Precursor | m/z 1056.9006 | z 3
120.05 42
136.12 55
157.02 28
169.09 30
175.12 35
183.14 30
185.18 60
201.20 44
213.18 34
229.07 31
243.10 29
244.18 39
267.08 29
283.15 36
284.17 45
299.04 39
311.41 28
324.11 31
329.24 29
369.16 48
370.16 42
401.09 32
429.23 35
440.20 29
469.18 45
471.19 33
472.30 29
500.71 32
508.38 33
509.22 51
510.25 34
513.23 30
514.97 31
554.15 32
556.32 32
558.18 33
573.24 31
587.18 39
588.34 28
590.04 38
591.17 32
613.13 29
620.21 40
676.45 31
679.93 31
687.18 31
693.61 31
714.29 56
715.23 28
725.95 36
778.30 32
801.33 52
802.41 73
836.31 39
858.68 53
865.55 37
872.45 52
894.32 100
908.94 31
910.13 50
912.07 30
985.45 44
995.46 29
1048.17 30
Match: ALPIIIDC(+57.02)DPGHDDAIALVLALASPELEVK
How sure: very likely, 90%
Theoretical neutral mass: 3167.6788 Da
Measured neutral mass: 3167.680 Da
Residues whose order the peaks leave open: A1-L2, P3-I6, D7-A15, L18-A21, P25-K30
Assignments: y6 at 714.29 | y7 at 801.33 | y8 at 872.45 | y9 at 985.45 | y28³⁺ at 995.46 | b6²⁺ at 311.41 | b15²⁺ at 802.41 | b16²⁺ at 858.68 | b17²⁺ at 894.32 | a2 at 157.02 | y6+i at 715.23

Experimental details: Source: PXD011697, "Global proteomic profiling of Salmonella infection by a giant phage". Species sampled: Salmonella phage SPN3US. Experimental condition: material: cells; medium: M9CA medium with glucose. Protease for the digest: trypsin. The experiment used Orbitrap Fusion Lumos as its mass spectrometer. Fragments were measured at unit resolution, so match them within 0.5 m/z.